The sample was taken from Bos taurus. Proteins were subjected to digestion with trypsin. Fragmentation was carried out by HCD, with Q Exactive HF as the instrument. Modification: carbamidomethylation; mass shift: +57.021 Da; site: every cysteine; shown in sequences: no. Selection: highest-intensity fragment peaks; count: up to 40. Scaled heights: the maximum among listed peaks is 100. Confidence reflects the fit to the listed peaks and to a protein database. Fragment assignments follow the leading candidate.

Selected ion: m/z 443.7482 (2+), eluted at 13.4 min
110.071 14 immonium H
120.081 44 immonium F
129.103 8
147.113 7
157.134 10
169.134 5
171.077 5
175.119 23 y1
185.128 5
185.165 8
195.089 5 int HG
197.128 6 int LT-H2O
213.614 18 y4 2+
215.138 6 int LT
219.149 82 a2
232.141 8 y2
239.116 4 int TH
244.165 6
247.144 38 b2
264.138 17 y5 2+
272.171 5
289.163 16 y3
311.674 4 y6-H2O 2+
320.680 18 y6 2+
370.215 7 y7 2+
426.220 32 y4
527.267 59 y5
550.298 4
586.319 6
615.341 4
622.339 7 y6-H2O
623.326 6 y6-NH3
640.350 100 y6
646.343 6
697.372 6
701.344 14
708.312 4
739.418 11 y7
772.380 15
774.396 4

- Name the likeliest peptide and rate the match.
  FVLTHGGR - high

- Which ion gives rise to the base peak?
  It is y6 at m/z 640.350: the last 6 residues (LTHGGR), charge 1+.

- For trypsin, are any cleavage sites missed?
  Count: 0.